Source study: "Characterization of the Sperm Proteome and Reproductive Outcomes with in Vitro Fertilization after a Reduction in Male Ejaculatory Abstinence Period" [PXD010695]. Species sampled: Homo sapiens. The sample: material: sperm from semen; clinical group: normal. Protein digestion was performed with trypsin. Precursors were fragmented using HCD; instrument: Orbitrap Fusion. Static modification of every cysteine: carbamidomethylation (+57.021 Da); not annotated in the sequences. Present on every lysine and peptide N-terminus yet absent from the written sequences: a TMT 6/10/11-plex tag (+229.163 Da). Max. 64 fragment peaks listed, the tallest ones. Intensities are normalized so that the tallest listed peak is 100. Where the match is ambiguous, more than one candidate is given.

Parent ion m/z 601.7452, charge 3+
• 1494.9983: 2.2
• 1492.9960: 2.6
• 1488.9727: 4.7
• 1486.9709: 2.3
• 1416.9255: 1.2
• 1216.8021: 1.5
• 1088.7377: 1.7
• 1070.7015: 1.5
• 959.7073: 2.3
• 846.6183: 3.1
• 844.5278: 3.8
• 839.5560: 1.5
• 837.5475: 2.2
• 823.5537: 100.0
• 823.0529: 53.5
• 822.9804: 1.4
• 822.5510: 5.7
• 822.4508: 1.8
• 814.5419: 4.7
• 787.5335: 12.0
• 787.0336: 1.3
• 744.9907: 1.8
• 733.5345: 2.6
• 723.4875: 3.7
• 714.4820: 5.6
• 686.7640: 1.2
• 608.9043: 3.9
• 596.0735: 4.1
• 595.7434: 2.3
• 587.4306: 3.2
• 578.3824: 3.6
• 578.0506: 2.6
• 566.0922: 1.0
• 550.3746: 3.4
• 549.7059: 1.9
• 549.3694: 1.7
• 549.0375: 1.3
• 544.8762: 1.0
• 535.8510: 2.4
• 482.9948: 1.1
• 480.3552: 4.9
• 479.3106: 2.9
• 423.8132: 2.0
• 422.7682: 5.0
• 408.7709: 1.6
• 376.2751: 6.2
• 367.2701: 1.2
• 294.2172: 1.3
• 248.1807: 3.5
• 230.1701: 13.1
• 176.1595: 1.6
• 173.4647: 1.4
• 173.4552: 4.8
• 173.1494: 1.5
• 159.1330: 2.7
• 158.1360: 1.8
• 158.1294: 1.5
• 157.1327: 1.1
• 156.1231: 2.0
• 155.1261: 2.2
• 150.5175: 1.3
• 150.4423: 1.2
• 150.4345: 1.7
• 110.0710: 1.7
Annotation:
- 230.1701: intact tag
- 376.2751: y1
- 714.4820: b6^2+
- 422.7682: b3^2+
- 480.3552: y4^2+
- 596.0735: parent-17^3+
- 608.9043: y6^2+
- 844.5278: b3
- 587.4306: b1
- 846.6183: y3
- 479.3106: b4^2+
- 733.5345: y2
- 535.8510: b5^2+
- 595.7434: parent-18^3+
- 959.7073: y4
- 423.8132: y3^2+
- 1088.7377: y5
- 1216.8021: y6
- 1070.7015: b5
- 294.2172: b1^2+
- 367.2701: y2^2+
- 544.8762: y5^2+
Proposed sequence: KQEILKK
Confidence: 80%
Other contenders: KQEIIKK, probability 20%
These differ only by I and L, which have the same mass.
Observed mass: 1802.214 Da